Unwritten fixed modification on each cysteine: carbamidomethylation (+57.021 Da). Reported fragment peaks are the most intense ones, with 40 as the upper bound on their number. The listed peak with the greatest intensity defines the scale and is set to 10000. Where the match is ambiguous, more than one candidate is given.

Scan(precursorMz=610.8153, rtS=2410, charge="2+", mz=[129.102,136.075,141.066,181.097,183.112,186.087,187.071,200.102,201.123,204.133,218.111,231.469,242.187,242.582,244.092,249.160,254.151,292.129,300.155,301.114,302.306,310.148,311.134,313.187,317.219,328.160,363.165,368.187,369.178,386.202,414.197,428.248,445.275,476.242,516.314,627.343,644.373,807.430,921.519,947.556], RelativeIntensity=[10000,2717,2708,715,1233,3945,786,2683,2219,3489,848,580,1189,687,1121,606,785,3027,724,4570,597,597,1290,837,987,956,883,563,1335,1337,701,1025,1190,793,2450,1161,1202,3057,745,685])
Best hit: GGADLYQAQLKG
Probability correct: 99%
PTMs: none
Chemical formula: C53H85N15O18
Theoretical neutral mass: 1219.6197 Da
Precursor mass error: -3.0 ppm
Share of listed intensity explained: 48%
Bond coverage: 8 of 11
Matched peaks: Y immonium (136.075) | b(3) (186.087) | y(2) (204.133) | GAD internal (244.092) | ADL internal (300.155) | b(4) (301.114) | AQL internal (313.187) | y(3) (317.219) | QAQ internal (328.160) | YQA internal (363.165) | a(5) (386.202) | b(5) (414.197) | y(4)-NH3 (428.248) | y(4) (445.275) | y(5) (516.314) | y(6)-NH3 (627.343) | y(6) (644.373) | y(7) (807.430)

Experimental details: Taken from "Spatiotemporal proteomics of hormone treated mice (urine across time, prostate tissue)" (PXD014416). Species: Mus musculus. Sample conditions: material: prostate; treatment: untreated; time: 8 weeks. Peptides were generated by digestion with trypsin. The measurements used Q Exactive as the mass spectrometer and HCD for fragmentation.